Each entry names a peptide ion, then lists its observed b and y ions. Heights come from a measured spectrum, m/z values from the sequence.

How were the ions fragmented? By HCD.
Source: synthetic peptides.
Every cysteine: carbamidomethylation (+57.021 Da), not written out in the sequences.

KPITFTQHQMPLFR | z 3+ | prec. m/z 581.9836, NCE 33
175.119 100 y1
226.155 8 b2
294.181 7 b5²⁺
322.187 5 y2
339.239 5 b3
396.215 3 y6²⁺
435.271 4 y3
464.745 16 y7²⁺
477.264 8 b8²⁺
532.324 50 y4
541.293 16 b9²⁺
579.298 7 y9²⁺
587.355 4 b5
652.832 7 y10²⁺
663.365 42 y5
703.356 30 y11²⁺
759.898 13 y12²⁺
791.423 32 y6
808.424 38 y13²⁺
816.461 7 b7
928.482 17 y7
1056.541 7 y8
1157.588 6 y9

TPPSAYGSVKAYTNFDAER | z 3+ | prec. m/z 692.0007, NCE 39
175.119 100 y1
199.108 37 b2
296.160 4 b3
304.162 6 y2
375.199 98 y3
490.226 18 y4
607.794 9 y10²⁺
617.293 2 b6
637.294 18 y5
700.844 2 y12²⁺
729.355 5 y13²⁺
751.337 29 y6
810.886 4 y14²⁺
846.405 3 y15²⁺
852.385 43 y7
889.921 3 y16²⁺
938.447 9 y17²⁺
1015.448 60 y8
1086.485 80 y9
1214.580 41 y10
1313.648 11 y11
1400.680 9 y12
1457.702 21 y13
1620.765 5 y14

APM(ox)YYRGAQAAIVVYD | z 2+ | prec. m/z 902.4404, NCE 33
297.108 23 y2
396.177 2 y3
479.196 2 b4
527.742 36 b9²⁺
563.261 99 b10²⁺
598.779 100 b11²⁺
655.322 23 b12²⁺
704.856 4 b13²⁺
798.360 3 b6
855.382 1 b7
926.419 2 b8
1054.477 4 b9
1125.515 7 b10
1196.552 30 b11
1309.636 14 b12
1408.704 9 b13
1507.773 3 b14

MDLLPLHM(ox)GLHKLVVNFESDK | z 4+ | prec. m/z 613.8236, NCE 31
147.113 32 y1
247.075 49 b2
262.140 3 y2
313.145 4 y5²⁺
349.172 24 y3
360.159 45 b3
473.243 4 b4
478.214 5 y4
589.824 18 y10²⁺
590.638 12 y15³⁺
625.283 16 y5
658.354 4 y11²⁺
660.684 100 y17³⁺
698.379 30 y18³⁺
739.326 32 y6
743.407 22 y13²⁺
769.394 12 b20³⁺
774.416 20 y20³⁺
816.924 12 y14²⁺
838.394 43 y7
885.454 26 y15²⁺
914.502 5 b16²⁺
937.463 48 y8
990.522 49 y17²⁺
1050.547 44 y9
1052.558 6 b18²⁺
1178.642 5 y10

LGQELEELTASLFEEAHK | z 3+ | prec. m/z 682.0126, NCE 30
147.113 46 y1
171.113 46 b2
284.172 18 y2
299.171 28 b3
428.214 20 b4
516.261 24 y9²⁺
566.785 26 y10²⁺
613.294 33 y5
623.327 22 y11²⁺
752.370 28 y13²⁺
760.362 74 y6
808.912 34 y14²⁺
873.433 71 y15²⁺
873.446 71 y7
960.479 80 y8
965.973 100 y17²⁺
1031.516 47 y9
1132.563 60 y10

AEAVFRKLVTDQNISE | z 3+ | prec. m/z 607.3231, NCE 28
148.060 58 y1
201.087 19 b2
235.092 100 y2
272.124 17 b3
348.177 2 y3
371.193 8 b4
458.274 1 b8²⁺
507.808 2 b9²⁺
518.261 2 b5
590.278 1 y5
615.846 8 b11²⁺
651.854 2 y11²⁺
674.362 4 b6
679.875 19 b12²⁺
736.896 89 b13²⁺
793.438 30 b14²⁺
802.457 3 b7
810.441 5 y14²⁺
836.954 12 b15²⁺
915.541 3 b8
1014.609 5 b9
1115.657 1 b10
1230.684 2 b11
1302.701 1 y11

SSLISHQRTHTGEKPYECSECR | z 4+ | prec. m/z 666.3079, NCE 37
175.071 22 b2
175.119 12 y1
288.155 21 b3
335.150 30 y2
401.239 7 b4
464.192 8 y3
550.710 20 y8²⁺
551.224 29 y4
574.302 7 b10²⁺
711.255 46 y5
725.653 19 y17³⁺
754.664 28 y18³⁺
758.314 8 y12²⁺
792.359 24 y19³⁺
840.297 48 y6
1003.361 32 y7
1100.414 100 y8

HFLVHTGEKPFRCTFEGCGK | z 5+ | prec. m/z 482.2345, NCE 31
147.113 20 y1
182.586 2 y3²⁺
204.134 38 y2
211.097 2 y4²⁺
285.135 37 b2
317.677 32 b5²⁺
364.165 19 y3
368.200 13 b6²⁺
382.873 4 b10³⁺
396.711 13 b7²⁺
398.219 32 b3
421.186 100 y4
421.187 100 y10³⁺
453.538 29 y11³⁺
461.233 21 b8²⁺
483.930 3 b12³⁺
496.236 4 y12³⁺
497.287 54 b4
525.280 21 b9²⁺
537.273 5 b13³⁺
550.229 74 y5
557.742 8 y9²⁺
558.257 14 y14³⁺
570.956 25 b14³⁺
591.940 39 y15³⁺
619.979 14 b15³⁺
631.276 24 y10²⁺
634.346 11 b5
637.626 11 y16³⁺
662.993 4 b16³⁺
670.649 8 y17³⁺
679.803 52 y11²⁺
682.000 7 b17³⁺
697.297 8 y6
708.344 4 y18³⁺
743.850 5 y12²⁺
836.882 4 y14²⁺
887.406 3 y15²⁺
921.458 3 b8

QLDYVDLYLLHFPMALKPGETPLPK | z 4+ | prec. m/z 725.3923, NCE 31
147.113 5 y1
242.150 83 b2
244.166 63 y2
357.177 34 b3
357.250 2 y3
419.737 40 y8²⁺
454.302 11 y4
483.785 11 y9²⁺
520.240 5 b4
540.327 1 y10²⁺
554.973 3 y15³⁺
555.350 6 y5
575.845 2 y11²⁺
592.667 2 y16³⁺
619.309 2 b5
630.362 4 y17³⁺
641.365 1 y12²⁺
684.393 2 y6
684.717 7 y18³⁺
687.359 2 b11²⁺
689.892 22 y13²⁺
722.411 9 y19³⁺
734.336 3 b6
741.414 8 y7
760.754 17 y20³⁺
763.426 18 y14²⁺
793.776 13 y21³⁺
809.419 2 b13²⁺
831.955 24 y15²⁺
838.467 100 y8
847.420 2 b7
848.131 8 y22³⁺
886.473 42 y23³⁺
888.497 15 y16²⁺
910.458 2 b15²⁺
945.039 11 y17²⁺
966.562 7 y9
1026.571 16 y18²⁺
1079.646 2 y10
1083.113 4 y19²⁺
1140.627 13 y20²⁺
1190.161 4 y21²⁺
1378.776 11 y13
1525.845 1 y14

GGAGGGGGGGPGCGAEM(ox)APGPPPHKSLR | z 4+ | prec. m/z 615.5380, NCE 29
115.050 1 b2
175.119 2 y1
186.087 4 b3
243.109 4 b4
288.203 1 y2
300.130 4 b5
311.187 1 y8³⁺
320.698 1 y5²⁺
357.152 3 b6
362.545 17 y10³⁺
369.224 1 y6²⁺
375.235 2 y3
386.224 1 y11³⁺
414.173 2 b7
417.751 3 y7²⁺
435.236 1 y12³⁺
466.277 20 y8²⁺
471.195 2 b8
478.250 2 y13³⁺
494.788 11 y9²⁺
501.929 1 y14³⁺
503.330 1 y4
520.937 2 y15³⁺
528.216 2 b9
543.314 100 y10²⁺
574.280 4 y16³⁺
578.833 20 y11²⁺
585.238 8 b10
625.638 9 y18³⁺
640.389 1 y5
644.645 3 y19³⁺
652.351 15 y12²⁺
663.652 1 y20³⁺
682.290 1 b11
682.660 1 y21³⁺
701.667 1 y22³⁺
716.872 15 y13²⁺
720.674 1 y23³⁺
737.442 3 y6
739.312 5 b12
739.681 1 y24³⁺
752.390 5 y14²⁺
758.688 2 y25³⁺
780.901 15 y15²⁺
834.494 4 y7
860.917 2 y16²⁺
889.427 2 y17²⁺
899.342 3 b13
931.547 2 y8
937.954 2 y18²⁺
956.364 4 b14
966.464 1 y19²⁺
988.569 1 y9
994.975 1 y20²⁺
1027.401 3 b15
1085.621 3 y10
1156.444 3 b16
1303.479 1 b17
1374.516 1 b18

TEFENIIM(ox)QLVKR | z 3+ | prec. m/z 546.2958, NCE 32
175.119 18 y1
231.098 87 b2
258.187 1 y4²⁺
303.214 14 y2
322.216 1 y5²⁺
378.166 7 b3
395.734 11 y6²⁺
402.282 15 y3
452.276 28 y7²⁺
507.209 2 b4
508.818 16 y8²⁺
515.366 11 y4
565.839 50 y9²⁺
621.251 2 b5
630.361 37 y10²⁺
643.425 19 y5
703.895 100 y11²⁺
734.336 3 b6
768.416 10 y12²⁺
790.460 30 y6
847.420 1 b7
903.544 30 y7
1016.628 5 y8
1130.671 7 y9
1259.714 1 y10

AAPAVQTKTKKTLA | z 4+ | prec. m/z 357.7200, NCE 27
143.081 34 b2
203.139 7 y2
240.134 5 b3
311.171 5 b4
429.266 100 y12³⁺
432.282 6 y4
445.787 6 y8²⁺
509.816 11 y9²⁺
559.351 24 y10²⁺
594.869 43 y11²⁺
661.424 13 y6
890.567 6 y8